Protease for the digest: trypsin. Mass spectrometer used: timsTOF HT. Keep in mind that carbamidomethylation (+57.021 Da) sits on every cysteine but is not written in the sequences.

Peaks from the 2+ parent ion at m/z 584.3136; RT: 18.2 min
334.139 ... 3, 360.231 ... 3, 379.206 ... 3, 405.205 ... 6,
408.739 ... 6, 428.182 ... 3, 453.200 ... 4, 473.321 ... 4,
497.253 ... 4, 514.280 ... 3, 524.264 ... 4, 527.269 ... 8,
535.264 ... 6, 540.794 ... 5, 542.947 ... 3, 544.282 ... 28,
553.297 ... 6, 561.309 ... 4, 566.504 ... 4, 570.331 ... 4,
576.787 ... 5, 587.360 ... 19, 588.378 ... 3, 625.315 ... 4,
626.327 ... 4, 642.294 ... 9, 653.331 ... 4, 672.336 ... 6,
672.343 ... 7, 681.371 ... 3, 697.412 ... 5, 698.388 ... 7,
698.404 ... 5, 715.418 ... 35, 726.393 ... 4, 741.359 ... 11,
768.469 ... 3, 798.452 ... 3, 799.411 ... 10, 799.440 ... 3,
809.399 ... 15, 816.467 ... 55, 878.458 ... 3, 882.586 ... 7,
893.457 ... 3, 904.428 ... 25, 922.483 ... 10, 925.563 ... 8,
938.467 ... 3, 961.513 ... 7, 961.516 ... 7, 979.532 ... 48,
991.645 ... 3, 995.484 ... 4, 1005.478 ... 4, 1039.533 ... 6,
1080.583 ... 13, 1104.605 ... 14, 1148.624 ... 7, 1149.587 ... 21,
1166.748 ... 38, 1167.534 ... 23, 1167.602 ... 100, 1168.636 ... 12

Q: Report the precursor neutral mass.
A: 1166.613 Da, from (m/z − 1.00728) × 2.

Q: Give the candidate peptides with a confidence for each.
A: STYTQNIGKR (very high)

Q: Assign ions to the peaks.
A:
334.139  b3-H2O
360.231  y3
408.739  y7++
453.200  b4
473.321  y4
497.253  b9++
540.794  y9++
570.331  y5-NH3
587.360  y5
698.388  y6-NH3
715.418  y6
798.452  y7-H2O
799.440  y7-NH3
816.467  y7
961.516  y8-H2O
979.532  y8
1080.583  y9
Further peaks fit a co-eluting peptide: VM(+15.99)IHQPSGGAR, charge 2, m/z 584.80; its peaks: y6 544.282, b5 625.315, y7 672.343, b7 809.399, y9 922.483